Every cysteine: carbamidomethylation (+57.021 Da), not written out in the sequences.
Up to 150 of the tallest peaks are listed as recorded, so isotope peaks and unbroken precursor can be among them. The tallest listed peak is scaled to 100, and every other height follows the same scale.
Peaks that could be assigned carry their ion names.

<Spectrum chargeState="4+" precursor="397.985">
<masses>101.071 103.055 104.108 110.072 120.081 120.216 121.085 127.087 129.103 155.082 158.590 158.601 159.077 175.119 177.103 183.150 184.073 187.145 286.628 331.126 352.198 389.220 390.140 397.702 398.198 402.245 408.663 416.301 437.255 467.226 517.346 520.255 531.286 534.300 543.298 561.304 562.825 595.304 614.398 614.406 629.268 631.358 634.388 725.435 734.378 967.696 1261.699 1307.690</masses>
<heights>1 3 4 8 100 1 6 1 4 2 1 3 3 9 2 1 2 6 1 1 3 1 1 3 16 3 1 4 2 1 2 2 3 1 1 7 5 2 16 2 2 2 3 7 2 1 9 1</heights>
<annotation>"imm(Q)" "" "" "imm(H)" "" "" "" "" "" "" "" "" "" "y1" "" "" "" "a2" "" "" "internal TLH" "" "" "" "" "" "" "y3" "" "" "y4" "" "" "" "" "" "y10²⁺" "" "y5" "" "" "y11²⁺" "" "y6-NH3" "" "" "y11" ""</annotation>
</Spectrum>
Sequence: ITLHGPLDQPTLKR - 90%
PTMs: none; Formula: C71H121N21O20; Source protein: Erythronate-4-phosphate dehydrogenase (pdxB, Q8XCR0); Protein positions: 298-311; Order not shown by the fragments: I1-L3, G5-Q9, L12-K13

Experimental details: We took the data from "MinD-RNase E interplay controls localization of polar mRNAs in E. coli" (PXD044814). The sample analysed here came from Escherichia coli. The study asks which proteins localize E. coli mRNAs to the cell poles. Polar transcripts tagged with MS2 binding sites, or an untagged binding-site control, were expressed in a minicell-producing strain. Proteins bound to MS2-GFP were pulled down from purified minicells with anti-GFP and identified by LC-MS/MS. The sample: strain: chi1488 (minicell-producing); material: minicells (cell poles); extract: anti-GFP pull-down of MS2-GFP-bound RNA, on-bead tryptic digest. Digest: trypsin. For these measurements the instrument was Q Exactive Plus. Processing: isotope clusters collapsed and converted to charge 1; other peaks left as measured.